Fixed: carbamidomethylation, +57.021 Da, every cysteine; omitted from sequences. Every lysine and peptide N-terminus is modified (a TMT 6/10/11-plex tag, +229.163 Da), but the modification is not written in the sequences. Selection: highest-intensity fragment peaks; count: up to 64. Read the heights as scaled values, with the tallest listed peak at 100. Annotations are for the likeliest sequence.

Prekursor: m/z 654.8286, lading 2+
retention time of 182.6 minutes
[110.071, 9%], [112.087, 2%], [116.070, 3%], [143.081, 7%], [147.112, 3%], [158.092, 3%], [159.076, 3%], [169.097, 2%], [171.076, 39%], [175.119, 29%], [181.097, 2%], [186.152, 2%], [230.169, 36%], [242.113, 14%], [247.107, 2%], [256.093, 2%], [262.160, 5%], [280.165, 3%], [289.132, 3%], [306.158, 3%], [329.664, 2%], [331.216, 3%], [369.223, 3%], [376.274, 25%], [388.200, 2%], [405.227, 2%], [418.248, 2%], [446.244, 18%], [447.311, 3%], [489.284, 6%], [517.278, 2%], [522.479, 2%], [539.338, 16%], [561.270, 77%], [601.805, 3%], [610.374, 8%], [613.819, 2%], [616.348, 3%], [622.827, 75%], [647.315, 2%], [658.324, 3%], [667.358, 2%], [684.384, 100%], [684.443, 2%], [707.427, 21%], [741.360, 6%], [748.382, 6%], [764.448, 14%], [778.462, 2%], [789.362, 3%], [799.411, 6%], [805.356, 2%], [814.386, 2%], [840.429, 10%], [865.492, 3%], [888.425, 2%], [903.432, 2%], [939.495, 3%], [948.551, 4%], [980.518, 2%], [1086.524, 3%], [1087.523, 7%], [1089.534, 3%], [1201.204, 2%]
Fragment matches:
y1 +R: 175.12
y2 +M: 306.16
y3 +V: 405.23
y6 +PM(ox)V: 748.38
b1 +T: 331.22
b2 +D: 446.24
b3 +D: 561.27
b4 +P: 658.32
b5 +M(ox): 805.36
y1-NH3: 158.09
y2-NH3: 289.13
y3-NH3: 388.20
y6-CH4SO: 684.38
y7-CH4SO: 799.41
b5-CH4SO: 741.36
b6-CH4SO: 840.43
b7-CH4SO: 939.50
a2: 418.25
precursor-CH4SO++: 622.83
imm. R-NH3: 112.09
whole tag: 230.17
Call: TDDPM(ox)VVMR
Estimated confidence: 0.99
PTMs: oxidation on M5
Elemental formula: C51[13C]4H94N13[15N]O18S2
Calculated monoisotopic mass: 1307.6416 Da
Error: +0.8 ppm
Cleavages seen: 8 of 8

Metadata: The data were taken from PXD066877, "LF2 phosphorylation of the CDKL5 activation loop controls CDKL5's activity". The sample analysed here came from Chlamydomonas reinhardtii. The digesting enzyme was trypsin. Precursors were fragmented using HCD.